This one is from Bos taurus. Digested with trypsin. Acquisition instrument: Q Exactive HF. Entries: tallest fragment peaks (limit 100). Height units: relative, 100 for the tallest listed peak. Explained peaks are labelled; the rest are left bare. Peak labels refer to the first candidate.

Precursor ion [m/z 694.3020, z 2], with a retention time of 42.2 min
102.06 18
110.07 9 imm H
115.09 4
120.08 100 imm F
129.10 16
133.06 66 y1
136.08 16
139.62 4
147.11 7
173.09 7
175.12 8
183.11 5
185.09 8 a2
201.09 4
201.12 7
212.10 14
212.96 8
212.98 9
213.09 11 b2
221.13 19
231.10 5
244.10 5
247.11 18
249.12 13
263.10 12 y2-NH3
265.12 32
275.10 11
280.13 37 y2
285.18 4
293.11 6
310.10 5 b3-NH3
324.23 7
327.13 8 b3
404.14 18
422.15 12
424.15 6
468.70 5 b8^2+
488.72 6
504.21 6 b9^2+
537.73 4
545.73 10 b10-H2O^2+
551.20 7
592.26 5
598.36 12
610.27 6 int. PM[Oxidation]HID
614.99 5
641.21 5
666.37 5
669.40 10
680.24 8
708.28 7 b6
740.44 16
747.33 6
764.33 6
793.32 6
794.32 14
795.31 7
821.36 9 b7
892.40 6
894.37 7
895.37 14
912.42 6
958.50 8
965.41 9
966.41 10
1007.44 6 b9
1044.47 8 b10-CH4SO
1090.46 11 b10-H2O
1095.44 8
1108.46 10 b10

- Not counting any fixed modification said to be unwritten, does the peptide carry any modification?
  Yes, report oxidation on M5.

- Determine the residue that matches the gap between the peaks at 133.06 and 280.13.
  The spacing comes out at 147.07. That corresponds to phenylalanine (F), residue mass 147.07.

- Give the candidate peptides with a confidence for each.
  DPNPM[Oxidation]HIDATFN
Estimated confidence: 98%
Could also be: none in contention

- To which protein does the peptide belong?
  Glycine amidinotransferase, mitochondrial (GATM, Q2HJ74), residues 298 to 309; the same sequence is also encoded elsewhere (other genes: 1).

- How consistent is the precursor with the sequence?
  By calculation the m/z is 694.3010, which means an error of +1.5 ppm.

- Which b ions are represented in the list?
  b2, b3, b6, b7, b8, b9 and b10.